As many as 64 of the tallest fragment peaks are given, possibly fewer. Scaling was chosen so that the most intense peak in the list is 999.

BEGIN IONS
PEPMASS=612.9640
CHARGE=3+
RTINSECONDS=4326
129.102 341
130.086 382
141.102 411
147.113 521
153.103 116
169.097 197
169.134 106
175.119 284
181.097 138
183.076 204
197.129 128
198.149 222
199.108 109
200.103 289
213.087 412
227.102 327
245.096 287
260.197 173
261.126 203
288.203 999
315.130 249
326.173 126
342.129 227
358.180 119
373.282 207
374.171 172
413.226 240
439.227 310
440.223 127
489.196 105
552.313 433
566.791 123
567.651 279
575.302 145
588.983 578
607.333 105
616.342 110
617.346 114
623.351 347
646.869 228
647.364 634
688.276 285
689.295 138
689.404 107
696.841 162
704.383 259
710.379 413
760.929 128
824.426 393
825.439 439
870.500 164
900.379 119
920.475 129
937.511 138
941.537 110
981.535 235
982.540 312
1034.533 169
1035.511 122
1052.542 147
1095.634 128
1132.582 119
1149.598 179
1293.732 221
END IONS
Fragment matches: 175.119 y1, 439.227 y3, 552.313 y4, 623.351 y5, 710.379 y6, 824.426 y7, 937.511 y8, 1052.542 y9, 1149.598 y10, 575.302 y10^2, 200.103 b2, 315.130 b3, 900.379 b8, 920.475 y8-NH3, 1034.533 y9-H2O, 1035.511 y9-NH3, 566.791 y10-NH3^2, 183.076 b2-NH3, 326.173 internal PDL, 342.129 internal DPE, 374.171 internal PEF, 489.196 internal DPEF
Best match: AQDPEFPDLNSAITYR
Certainty: 99%
Mods: none
Molecular formula: C81H121N21O28
Error: +0.6 ppm
Bond coverage: 11 of 15
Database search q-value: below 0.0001
Order not fixed by the main ion series: A1-Q2, P4-F6, T14-Y15

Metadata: Species sampled: Bos taurus. The protease used was trypsin. Instrument used: Q Exactive HF.